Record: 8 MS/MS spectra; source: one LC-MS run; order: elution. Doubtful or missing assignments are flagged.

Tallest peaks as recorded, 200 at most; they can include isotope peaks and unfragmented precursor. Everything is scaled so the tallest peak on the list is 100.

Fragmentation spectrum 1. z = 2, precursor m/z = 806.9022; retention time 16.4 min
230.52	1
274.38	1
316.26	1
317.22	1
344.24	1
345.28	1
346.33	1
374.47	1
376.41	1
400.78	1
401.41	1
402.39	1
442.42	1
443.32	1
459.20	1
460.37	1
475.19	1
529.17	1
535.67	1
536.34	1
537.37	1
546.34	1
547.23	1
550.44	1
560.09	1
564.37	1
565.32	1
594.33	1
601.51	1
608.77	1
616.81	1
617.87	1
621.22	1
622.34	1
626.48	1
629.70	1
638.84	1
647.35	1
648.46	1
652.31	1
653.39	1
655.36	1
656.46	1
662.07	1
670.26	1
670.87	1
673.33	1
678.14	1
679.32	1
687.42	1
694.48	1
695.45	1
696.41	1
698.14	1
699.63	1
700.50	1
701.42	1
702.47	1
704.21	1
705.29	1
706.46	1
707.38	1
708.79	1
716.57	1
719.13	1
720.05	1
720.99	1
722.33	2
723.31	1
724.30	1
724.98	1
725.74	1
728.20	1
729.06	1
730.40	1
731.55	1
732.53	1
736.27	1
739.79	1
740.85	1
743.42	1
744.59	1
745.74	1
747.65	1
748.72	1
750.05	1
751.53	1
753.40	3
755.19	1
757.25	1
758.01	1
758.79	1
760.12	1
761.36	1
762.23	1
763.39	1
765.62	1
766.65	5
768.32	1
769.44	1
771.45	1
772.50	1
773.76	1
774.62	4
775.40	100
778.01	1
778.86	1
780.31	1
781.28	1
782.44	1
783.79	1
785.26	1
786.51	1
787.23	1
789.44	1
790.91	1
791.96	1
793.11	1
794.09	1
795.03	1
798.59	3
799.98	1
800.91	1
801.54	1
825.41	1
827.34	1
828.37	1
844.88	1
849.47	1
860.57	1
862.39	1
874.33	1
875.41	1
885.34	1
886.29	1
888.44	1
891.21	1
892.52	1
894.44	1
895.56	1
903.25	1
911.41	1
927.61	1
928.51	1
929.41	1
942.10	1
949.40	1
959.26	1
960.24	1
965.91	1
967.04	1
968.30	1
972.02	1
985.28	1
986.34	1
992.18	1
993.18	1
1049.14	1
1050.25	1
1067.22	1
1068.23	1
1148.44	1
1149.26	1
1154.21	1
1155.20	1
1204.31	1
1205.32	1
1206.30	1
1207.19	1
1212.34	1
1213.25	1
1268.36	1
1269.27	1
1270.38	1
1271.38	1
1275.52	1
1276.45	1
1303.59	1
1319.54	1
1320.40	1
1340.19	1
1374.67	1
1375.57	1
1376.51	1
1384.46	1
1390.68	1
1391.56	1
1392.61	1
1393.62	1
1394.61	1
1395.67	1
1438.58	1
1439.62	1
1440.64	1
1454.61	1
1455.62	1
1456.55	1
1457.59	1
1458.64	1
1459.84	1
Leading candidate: [TMT6plex]-NGYGTPM[Oxidation]TSNAVR
Assignment confidence: tentative, 60%
Other candidates: something unlisted - tentative, 40%
Interpreted peaks: none

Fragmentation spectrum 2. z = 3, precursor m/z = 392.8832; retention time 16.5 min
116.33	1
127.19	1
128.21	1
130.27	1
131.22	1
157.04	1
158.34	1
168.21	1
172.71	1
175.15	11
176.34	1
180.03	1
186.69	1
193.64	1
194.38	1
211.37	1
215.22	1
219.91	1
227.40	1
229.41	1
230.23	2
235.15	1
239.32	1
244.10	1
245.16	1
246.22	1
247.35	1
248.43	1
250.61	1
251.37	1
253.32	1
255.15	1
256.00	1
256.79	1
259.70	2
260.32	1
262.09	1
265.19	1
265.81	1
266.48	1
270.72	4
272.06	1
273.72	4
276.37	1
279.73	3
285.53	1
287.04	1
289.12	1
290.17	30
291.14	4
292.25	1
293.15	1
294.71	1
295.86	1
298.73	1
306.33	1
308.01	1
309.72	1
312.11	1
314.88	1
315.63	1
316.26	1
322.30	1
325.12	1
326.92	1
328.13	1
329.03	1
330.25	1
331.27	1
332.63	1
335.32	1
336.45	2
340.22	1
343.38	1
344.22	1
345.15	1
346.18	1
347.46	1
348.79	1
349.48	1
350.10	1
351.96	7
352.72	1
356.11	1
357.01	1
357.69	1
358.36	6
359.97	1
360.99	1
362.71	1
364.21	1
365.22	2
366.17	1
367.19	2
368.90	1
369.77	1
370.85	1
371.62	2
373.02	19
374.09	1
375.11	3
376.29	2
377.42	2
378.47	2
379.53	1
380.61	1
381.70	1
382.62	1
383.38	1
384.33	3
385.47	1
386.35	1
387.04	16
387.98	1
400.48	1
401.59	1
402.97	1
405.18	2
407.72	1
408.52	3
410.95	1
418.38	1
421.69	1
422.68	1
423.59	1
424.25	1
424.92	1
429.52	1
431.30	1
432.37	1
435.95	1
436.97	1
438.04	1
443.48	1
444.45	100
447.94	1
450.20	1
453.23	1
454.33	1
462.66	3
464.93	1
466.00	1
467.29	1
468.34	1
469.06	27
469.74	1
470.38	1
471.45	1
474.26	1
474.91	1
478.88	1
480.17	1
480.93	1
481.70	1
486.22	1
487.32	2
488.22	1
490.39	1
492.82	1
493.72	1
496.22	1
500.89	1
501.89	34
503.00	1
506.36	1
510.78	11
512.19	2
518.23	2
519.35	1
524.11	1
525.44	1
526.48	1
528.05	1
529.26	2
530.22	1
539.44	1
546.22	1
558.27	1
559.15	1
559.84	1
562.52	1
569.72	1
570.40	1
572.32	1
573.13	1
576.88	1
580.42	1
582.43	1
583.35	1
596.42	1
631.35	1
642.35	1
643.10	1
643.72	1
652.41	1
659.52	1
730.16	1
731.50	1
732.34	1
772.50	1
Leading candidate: [TMT6plex]-RC[Carbamidomethyl]LIDDR
Assignment confidence: confident, 99%
Modifications: a TMT 6/10/11-plex tag on the N-terminus and carbamidomethylation on C2 | Precursor error: -0.5 ppm | Share of listed intensity explained: 48% | Bonds covered: 5 of 6 | From protein: Importin-7 (IPO7, O95373) | Residues the ladder does not order: R1-C2
Interpreted peaks:
- 175.15: y1
- 290.17: y2
- 405.18: y3
- 259.70: y4²⁺
- 273.72: b2²⁺
- 444.45: b5²⁺
- 501.89: b6²⁺
- 529.26: b2-NH3
- 358.36: a1
- 530.22: b2-NH3 13C

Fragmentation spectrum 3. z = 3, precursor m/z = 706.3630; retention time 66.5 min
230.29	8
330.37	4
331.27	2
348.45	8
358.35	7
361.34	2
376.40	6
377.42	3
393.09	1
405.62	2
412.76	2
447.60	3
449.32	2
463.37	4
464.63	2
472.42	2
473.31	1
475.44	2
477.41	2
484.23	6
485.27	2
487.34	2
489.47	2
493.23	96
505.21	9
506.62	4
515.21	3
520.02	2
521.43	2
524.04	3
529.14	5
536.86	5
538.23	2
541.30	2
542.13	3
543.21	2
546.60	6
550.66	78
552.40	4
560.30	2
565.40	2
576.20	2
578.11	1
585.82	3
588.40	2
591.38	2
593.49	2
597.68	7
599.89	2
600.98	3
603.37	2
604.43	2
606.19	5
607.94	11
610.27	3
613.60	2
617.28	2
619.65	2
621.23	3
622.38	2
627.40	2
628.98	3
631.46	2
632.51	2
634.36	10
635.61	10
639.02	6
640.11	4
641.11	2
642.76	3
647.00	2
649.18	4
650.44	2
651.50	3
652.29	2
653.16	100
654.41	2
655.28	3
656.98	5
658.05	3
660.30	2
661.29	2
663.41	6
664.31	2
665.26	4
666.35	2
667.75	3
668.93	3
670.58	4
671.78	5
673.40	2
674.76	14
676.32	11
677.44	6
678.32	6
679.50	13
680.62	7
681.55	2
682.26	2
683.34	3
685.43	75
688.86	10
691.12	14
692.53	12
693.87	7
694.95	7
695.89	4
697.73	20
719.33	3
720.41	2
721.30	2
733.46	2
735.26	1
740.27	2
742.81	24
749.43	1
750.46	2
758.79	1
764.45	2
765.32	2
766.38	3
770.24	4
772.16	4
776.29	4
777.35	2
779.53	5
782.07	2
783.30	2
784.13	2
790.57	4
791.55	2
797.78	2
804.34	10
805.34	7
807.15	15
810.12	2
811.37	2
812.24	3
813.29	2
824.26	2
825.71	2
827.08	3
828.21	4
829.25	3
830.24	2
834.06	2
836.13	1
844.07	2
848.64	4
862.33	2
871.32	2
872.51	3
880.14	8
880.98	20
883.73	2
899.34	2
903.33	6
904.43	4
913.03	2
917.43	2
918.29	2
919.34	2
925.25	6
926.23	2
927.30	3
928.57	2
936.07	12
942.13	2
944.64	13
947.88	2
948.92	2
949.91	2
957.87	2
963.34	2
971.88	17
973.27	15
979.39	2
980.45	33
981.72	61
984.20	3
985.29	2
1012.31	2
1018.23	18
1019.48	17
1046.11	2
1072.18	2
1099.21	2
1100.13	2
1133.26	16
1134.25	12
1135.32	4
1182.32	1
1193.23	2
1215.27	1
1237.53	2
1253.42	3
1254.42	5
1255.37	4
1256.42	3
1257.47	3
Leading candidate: [TMT6plex]-QFEGLVDDC[Carbamidomethyl]EYK[TMT6plex]R
Assignment confidence: confident, 99%
Modifications: a TMT 6/10/11-plex tag on the N-terminus, carbamidomethylation on C9 and a TMT 6/10/11-plex tag on K12 | Precursor error: +0.3 ppm | Share of listed intensity explained: 27% | Bonds covered: 9 of 12 | From protein: Disks large-associated protein 5 (DLGAP5, Q15398) | Residues the ladder does not order: Q1-F2, E10-K12
Interpreted peaks:
- 824.26: y4
- 984.20: y5
- 493.23: y5²⁺
- 550.66: y6²⁺
- 607.94: y7²⁺
- 742.81: y10²⁺
- 505.21: b2
- 634.36: b3
- 691.12: b4
- 804.34: b5
- 903.33: b6
- 1018.23: b7
- 1133.26: b8
- 971.88: b12²⁺
- 807.15: y11²⁺ or y4-NH3
- 904.43: b6 13C
- 985.29: y5 13C
- 1134.25: b8 13C

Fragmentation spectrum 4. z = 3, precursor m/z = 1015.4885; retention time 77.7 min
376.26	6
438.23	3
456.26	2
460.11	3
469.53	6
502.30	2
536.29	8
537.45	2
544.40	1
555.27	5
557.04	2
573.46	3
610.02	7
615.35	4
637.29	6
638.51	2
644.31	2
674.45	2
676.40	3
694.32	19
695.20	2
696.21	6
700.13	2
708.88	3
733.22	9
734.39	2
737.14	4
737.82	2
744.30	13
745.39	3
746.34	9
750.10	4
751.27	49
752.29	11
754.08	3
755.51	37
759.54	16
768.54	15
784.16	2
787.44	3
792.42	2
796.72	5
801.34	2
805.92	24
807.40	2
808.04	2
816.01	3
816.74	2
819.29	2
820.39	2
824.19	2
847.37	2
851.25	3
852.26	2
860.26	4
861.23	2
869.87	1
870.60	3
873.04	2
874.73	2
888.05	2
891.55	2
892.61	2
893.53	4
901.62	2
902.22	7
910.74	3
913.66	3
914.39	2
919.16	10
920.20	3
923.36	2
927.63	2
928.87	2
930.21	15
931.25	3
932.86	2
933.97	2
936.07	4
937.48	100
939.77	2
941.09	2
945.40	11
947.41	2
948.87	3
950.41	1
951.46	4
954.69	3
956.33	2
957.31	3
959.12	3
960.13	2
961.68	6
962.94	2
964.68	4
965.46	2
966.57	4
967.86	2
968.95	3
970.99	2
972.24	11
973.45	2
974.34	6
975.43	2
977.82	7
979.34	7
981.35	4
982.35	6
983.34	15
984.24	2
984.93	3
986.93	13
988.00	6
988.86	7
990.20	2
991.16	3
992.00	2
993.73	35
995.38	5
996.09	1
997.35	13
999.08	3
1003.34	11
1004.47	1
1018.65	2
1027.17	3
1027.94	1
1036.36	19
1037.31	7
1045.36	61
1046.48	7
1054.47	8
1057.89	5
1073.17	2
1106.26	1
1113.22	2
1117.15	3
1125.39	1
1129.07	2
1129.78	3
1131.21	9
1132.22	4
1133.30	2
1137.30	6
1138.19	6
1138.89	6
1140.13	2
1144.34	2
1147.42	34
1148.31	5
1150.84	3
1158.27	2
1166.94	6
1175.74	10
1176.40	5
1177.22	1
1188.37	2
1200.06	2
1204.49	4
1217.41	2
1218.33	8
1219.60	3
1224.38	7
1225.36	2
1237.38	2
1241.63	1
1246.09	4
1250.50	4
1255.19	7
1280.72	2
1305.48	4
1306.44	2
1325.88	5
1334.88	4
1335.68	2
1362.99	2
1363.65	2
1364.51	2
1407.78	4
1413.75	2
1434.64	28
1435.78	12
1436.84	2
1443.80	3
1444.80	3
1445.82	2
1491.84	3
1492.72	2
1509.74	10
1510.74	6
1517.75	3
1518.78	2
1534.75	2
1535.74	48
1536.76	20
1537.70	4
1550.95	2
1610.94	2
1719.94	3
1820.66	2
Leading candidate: [TMT6plex]-ASNLEGESNSSETPSTSTVWGGTC[Carbamidomethyl]K[TMT6plex]
Assignment confidence: confident, 99%
Modifications: a TMT 6/10/11-plex tag on the N-terminus, carbamidomethylation on C24 and a TMT 6/10/11-plex tag on K25 | Precursor error: -0.3 ppm | Share of listed intensity explained: 52% | Bonds covered: 14 of 24 | From protein: S1 RNA-binding domain-containing protein 1 (SRBD1, Q8N5C6) | Residues the ladder does not order: A1-L4, G6-E7, S8-S10, P14-T16, S17-T18, C24-K25
Interpreted peaks:
- 536.29: y2
- 637.29: y3
- 694.32: y4
- 751.27: y5
- 937.48: y6
- 1036.36: y7
- 1509.74: y12
- 755.51: y12²⁺
- 805.92: y13²⁺
- 615.35: b4
- 744.30: b5
- 930.21: b7
- 1218.33: b10
- 1305.48: b11
- 1434.64: b12
- 1535.74: b13
- 768.54: b13²⁺
- 1820.66: b16
- 1147.42: b20²⁺
- 1175.74: b21²⁺
- 733.22: y5-H2O
- 746.34: y12-H2O²⁺
- 759.54: b13-H2O²⁺
- 945.40: b17-H2O²⁺
- 1045.36: b19-H2O²⁺
- 537.45: y2 13C
- 695.20: y4 13C
- 734.39: y5-H2O 13C
- 745.39: b5 13C
- 752.29: y5 13C
- 931.25: b7 13C
- 1037.31: y7 13C
- 1306.44: b11 13C
- 1435.78: b12 13C
- 1510.74: y12 13C
- 1536.76: b13 13C

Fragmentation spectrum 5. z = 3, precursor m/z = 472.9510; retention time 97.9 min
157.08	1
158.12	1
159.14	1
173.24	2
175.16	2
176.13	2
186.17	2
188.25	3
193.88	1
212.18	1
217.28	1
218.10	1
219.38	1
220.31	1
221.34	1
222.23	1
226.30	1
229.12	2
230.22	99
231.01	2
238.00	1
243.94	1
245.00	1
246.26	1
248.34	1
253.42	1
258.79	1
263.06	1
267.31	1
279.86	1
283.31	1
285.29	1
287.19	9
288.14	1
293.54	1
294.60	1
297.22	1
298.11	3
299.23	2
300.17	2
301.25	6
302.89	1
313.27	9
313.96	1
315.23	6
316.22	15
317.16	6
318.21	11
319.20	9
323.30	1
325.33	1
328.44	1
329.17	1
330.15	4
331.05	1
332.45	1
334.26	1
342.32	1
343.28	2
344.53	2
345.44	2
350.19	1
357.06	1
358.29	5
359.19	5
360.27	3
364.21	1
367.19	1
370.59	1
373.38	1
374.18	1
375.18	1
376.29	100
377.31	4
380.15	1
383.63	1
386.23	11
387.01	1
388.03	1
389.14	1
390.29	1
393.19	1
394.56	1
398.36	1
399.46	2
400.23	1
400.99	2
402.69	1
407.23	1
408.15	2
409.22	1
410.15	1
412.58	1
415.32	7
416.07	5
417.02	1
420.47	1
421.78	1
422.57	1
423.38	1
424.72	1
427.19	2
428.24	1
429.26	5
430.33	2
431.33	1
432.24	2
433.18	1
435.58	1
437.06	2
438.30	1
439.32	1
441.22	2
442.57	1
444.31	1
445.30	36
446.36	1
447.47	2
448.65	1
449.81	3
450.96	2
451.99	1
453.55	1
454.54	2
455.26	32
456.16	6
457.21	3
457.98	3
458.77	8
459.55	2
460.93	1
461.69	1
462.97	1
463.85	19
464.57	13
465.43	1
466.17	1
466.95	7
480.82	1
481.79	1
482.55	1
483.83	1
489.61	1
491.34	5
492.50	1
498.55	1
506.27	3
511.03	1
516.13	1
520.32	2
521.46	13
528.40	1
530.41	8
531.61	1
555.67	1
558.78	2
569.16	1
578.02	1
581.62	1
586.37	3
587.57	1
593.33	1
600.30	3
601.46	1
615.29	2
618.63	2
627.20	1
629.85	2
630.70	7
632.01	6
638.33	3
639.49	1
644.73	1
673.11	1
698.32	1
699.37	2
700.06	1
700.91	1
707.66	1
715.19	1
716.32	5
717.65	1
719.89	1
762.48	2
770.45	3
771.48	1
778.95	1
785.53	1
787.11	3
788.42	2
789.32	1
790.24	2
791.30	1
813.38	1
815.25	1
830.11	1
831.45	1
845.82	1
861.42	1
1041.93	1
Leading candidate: [TMT6plex]-RFVFFDK[TMT6plex]
Assignment confidence: leaning, 75%
Other candidates: something unlisted - doubtful, 25%
Interpreted peaks:
- 376.29: y1
- 491.34: y2
- 638.33: y3
- 386.23: b1
- 463.85: b5²⁺
- 521.46: b6²⁺
- 359.19: y1-NH3
- 455.26: b5-H2O²⁺ or b5-NH3²⁺
- 377.31: y1 13C
- 492.50: y2 13C
- 639.49: y3 13C

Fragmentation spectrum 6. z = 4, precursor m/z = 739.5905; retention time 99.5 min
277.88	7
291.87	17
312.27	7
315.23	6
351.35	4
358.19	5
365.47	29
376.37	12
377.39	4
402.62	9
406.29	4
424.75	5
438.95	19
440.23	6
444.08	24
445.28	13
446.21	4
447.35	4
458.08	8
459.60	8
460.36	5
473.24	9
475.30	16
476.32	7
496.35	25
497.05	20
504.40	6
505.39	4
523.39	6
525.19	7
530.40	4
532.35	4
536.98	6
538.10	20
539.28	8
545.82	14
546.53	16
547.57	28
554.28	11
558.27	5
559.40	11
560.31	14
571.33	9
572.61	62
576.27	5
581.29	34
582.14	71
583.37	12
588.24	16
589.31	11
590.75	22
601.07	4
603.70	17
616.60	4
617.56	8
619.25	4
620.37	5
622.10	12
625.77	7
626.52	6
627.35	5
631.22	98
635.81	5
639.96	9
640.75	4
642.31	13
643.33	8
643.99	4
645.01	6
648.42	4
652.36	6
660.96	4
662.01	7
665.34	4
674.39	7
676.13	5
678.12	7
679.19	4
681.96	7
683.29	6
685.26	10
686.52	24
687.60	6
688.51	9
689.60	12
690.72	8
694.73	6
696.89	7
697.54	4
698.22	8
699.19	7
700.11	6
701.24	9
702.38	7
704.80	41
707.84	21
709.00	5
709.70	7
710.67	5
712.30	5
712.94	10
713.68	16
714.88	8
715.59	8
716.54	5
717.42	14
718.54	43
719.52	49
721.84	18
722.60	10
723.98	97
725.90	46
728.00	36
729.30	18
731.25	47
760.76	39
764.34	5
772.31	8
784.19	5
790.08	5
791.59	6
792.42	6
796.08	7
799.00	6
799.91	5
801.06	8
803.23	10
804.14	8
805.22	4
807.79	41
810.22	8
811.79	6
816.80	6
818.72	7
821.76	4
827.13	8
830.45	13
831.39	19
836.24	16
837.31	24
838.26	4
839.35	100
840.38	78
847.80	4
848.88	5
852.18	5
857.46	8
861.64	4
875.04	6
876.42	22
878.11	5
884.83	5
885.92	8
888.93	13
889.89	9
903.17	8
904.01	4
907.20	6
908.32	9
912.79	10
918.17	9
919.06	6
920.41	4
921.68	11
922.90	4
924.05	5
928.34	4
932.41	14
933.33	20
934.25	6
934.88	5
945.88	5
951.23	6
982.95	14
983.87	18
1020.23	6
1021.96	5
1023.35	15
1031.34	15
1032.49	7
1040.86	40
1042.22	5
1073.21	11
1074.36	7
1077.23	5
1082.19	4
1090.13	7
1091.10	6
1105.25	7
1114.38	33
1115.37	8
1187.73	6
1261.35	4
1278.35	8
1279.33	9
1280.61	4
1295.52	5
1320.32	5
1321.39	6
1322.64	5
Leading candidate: [TMT6plex]-SQHFFDTSVPLM[Oxidation]DDGDDNTLYHR
Assignment confidence: confident, 99%
Modifications: a TMT 6/10/11-plex tag on the N-terminus and oxidation on M12 | Precursor error: -0.5 ppm | Share of listed intensity explained: 19% | Bonds covered: 11 of 22 | From protein: Syntaxin-16 (STX16, O14662) | Residues the ladder does not order: S1-H3, P10-D17, N18-T19, H22-R23
Interpreted peaks:
- 312.27: y2
- 475.30: y3
- 588.24: y4
- 803.23: y6
- 839.35: y14²⁺
- 888.93: y15²⁺
- 932.41: y16²⁺
- 982.95: y17²⁺
- 1040.86: y18²⁺
- 1114.38: y19²⁺
- 582.14: b3
- 291.87: b3²⁺
- 729.30: b4
- 365.47: b4²⁺
- 876.42: b5
- 438.95: b5²⁺
- 496.35: b6²⁺
- 639.96: b9²⁺
- 571.33: y4-NH3

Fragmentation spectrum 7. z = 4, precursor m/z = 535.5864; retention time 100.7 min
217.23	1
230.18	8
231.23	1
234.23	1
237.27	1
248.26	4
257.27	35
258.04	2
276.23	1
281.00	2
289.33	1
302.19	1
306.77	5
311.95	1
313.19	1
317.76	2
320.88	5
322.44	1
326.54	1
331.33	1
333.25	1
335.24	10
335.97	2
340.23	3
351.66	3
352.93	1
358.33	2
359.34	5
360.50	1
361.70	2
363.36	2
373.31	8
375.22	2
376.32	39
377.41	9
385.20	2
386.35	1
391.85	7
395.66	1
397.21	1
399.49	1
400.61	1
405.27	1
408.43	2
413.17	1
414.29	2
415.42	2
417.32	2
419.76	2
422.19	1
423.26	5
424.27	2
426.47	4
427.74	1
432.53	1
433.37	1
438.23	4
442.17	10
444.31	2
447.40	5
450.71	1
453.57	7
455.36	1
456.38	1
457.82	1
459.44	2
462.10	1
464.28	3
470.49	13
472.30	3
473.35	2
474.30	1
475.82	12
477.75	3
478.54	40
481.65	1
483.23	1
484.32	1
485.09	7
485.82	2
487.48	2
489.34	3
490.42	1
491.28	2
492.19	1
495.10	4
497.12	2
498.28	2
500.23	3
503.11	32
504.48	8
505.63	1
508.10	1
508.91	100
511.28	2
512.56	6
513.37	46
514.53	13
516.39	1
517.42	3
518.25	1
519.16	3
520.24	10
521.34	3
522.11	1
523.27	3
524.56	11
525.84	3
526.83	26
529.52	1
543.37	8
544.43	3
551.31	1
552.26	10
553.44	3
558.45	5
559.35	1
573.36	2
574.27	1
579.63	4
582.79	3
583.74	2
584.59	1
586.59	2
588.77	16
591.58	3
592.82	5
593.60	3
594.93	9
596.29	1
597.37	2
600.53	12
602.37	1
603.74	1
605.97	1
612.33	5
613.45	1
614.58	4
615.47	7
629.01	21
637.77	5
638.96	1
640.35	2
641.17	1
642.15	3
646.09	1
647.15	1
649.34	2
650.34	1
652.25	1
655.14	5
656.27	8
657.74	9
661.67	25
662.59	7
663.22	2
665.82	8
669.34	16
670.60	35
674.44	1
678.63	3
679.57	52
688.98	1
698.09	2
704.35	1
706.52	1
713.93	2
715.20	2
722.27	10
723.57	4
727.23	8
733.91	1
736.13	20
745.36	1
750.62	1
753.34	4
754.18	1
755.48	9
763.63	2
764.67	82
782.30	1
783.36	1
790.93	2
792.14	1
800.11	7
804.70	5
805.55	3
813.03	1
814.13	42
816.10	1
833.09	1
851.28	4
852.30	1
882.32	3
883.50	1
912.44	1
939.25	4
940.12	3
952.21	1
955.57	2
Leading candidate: [TMT6plex]-TGK[TMT6plex]PLPFGTLGVHK[TMT6plex]
Assignment confidence: confident, 99%
Modifications: a TMT 6/10/11-plex tag on the N-terminus, a TMT 6/10/11-plex tag on K3 and a TMT 6/10/11-plex tag on K14 | Precursor error: -0.9 ppm | Share of listed intensity explained: 44% | Bonds covered: 9 of 13 | From protein: DNA ligase 3 (LIG3, P49916) | Residues the ladder does not order: T1-L5
Interpreted peaks:
- 376.32: y1
- 513.37: y2
- 257.27: y2²⁺
- 669.34: y4
- 335.24: y4²⁺
- 478.54: b5²⁺
- 526.83: b6²⁺
- 600.53: b7²⁺
- 629.01: b8²⁺
- 679.57: b9²⁺
- 736.13: b10²⁺
- 764.67: b11²⁺
- 814.13: b12²⁺
- 588.77: b13³⁺
- 670.60: b9-H2O²⁺
- 755.48: b11-H2O²⁺
- 377.41: y1 13C
- 514.53: y2 13C

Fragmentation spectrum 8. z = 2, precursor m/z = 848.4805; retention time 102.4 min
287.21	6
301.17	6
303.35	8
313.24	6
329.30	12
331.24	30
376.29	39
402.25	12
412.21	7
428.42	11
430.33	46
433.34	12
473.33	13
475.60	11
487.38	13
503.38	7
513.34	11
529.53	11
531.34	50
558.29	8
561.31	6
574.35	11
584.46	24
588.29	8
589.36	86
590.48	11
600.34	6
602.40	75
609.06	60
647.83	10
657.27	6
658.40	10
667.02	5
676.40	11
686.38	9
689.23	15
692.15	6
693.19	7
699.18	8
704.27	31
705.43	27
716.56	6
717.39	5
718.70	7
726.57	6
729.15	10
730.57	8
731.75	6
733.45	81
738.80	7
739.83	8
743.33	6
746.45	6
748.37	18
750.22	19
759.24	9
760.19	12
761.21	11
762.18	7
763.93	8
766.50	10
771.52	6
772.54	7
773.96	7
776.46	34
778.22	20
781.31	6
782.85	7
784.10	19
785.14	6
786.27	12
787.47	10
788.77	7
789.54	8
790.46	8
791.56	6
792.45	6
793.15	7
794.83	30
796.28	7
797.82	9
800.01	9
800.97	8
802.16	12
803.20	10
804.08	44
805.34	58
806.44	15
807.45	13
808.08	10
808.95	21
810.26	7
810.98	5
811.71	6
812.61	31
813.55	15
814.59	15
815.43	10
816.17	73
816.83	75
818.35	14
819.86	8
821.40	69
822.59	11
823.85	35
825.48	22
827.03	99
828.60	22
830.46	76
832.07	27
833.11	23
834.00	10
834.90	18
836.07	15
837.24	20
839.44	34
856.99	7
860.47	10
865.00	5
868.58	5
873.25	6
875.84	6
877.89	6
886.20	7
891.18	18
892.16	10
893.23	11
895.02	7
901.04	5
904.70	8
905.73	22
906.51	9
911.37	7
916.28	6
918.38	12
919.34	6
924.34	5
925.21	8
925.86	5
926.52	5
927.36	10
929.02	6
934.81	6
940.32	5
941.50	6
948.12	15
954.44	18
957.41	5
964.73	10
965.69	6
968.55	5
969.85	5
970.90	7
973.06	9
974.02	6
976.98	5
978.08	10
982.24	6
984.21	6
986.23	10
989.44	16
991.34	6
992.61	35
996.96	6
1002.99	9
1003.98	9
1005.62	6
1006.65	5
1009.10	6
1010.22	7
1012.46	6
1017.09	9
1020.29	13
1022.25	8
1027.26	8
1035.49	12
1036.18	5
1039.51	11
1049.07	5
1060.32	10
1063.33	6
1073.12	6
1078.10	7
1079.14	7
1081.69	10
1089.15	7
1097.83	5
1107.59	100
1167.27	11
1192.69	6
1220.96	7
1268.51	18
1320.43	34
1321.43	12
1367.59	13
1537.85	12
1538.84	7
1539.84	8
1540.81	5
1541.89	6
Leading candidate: [TMT6plex]-VLM[Oxidation]LNSNM[Oxidation]VGK[TMT6plex]
Assignment confidence: tentative, 55%
Other candidates: [TMT6plex]-GTASMTLGC[Carbamidomethyl]LVK[TMT6plex] - doubtful, 10%; something unlisted - doubtful, 35%
More than one peptide fits the precursor and some of the fragments.
Interpreted peaks, taking the likeliest candidate:
- 376.29: y1
- 433.34: y2
- 1107.59: y8
- 1367.59: y10
- 329.30: b1
- 589.36: b3
- 301.17: a1
- 561.31: a3
- 839.44: p-H2O²⁺
- 590.48: b3 13C

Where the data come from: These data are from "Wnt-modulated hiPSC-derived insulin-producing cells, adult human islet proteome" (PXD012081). Sample origin: Homo sapiens. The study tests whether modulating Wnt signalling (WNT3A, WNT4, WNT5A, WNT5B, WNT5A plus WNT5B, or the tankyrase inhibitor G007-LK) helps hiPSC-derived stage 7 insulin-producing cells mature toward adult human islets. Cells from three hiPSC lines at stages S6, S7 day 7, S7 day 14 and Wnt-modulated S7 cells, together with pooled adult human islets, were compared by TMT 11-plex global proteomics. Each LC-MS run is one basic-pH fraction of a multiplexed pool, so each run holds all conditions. Enzyme: trypsin. Acquired on Orbitrap Fusion with CID. MS2 resolution: low (0.5 m/z tolerance).